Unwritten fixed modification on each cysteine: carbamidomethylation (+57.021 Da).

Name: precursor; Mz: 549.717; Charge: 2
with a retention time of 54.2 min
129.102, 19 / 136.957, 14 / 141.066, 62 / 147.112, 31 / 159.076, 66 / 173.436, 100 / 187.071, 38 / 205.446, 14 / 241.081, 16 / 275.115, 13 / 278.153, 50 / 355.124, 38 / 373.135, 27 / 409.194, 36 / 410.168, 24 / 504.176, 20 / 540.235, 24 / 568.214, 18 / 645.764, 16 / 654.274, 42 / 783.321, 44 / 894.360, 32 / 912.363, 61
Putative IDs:
- GEEENMMMK - very high, 99%
Modifications: none
Formula: C42H71N11O17S3
Theoretical neutral mass: 1097.4192 Da
Share of listed intensity explained: 66%
Protein's organism: Mus musculus
Order not shown by the fragments: G1-E2
Interpreted peaks:
129.102, 19 y1-H2O / 136.957, 14 ? / 141.066, 62 ? / 147.112, 31 y1 / 159.076, 66 a2 / 173.436, 100 ? / 187.071, 38 b2 / 205.446, 14 ? / 241.081, 16 ? / 275.115, 13 ? / 278.153, 50 y2 / 355.124, 38 int(EEN-H2O) / 373.135, 27 int(EEN) / 409.194, 36 y3 / 410.168, 24 ? / 504.176, 20 int(EENM) / 540.235, 24 y4 / 568.214, 18 ? / 645.764, 16 ? / 654.274, 42 y5 / 783.321, 44 y6 / 894.360, 32 y7-H2O / 912.363, 61 y7

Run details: The sample was sourced from Mus musculus. Testis lysate IP with SLX/SLXL1 antibody on protein A Dynabeads, on-bead trypsin digestion, C18 desalting, nano LC (C18 50 cm, 180 min gradient), Orbitrap Fusion, data-dependent CID. Recorded for this sample: material: testis lysate; treatment: SLX/SLXL1 antibody immunoprecipitation. Proteins were subjected to digestion with trypsin. These are HCD spectra.